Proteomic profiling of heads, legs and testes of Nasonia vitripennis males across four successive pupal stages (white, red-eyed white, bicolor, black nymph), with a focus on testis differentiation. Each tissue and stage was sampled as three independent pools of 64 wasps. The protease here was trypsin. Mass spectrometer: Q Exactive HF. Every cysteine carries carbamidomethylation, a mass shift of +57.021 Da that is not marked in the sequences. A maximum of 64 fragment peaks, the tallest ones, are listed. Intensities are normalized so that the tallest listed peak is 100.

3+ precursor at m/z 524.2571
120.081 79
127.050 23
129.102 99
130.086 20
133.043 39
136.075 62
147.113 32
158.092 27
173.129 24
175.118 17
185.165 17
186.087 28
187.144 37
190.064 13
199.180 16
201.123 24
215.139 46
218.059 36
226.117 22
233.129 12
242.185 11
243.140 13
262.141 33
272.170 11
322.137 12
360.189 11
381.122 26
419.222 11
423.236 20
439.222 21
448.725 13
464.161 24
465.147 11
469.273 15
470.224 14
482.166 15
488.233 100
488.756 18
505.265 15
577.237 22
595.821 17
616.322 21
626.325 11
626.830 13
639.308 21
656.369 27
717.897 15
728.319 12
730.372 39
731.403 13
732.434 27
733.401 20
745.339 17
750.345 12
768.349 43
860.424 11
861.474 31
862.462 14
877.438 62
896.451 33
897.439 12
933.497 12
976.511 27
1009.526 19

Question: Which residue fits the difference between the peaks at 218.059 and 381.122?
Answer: Peak-to-peak difference 163.063; matches tyrosine (Y), residue mass 163.063.

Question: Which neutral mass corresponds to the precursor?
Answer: 1569.749 Da, obtained as 3 × (m/z − 1.00728).

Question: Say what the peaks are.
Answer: y1 +K = 147.113, y2 +D = 262.141, y4 +PE = 488.233, y5 +K = 616.322, y6 +N = 730.372, y7 +F = 877.438, y7^2 = 439.222, y8 +V = 976.511, y8^2 = 488.756, y10^2 +TL = 595.821, b2 +CG = 218.059, b3 +Y = 381.122, b4 +T = 482.166, y1-18 = 129.102, y1-17 = 130.086, y4-18 = 470.224, b4-18 = 464.161, b5-18 = 577.237, a1 = 133.043, a2 = 190.064, TL-28 internal = 187.144, TL internal = 215.139, GYT internal = 322.137, immonium F = 120.081, immonium Y = 136.075

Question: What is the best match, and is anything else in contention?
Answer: CGYTLVFNKPEDK (99%)

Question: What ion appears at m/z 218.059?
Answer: mz=218.059; ion=b2; description=the first 2 residues (CG), charge 1+

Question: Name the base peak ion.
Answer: The ion at m/z 488.233 is y4, corresponding to the last 4 residues (PEDK), charge 1+.

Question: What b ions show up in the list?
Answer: b2, b3 and b4.

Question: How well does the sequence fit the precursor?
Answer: Error -0.2 ppm vs. calculated m/z 524.2572.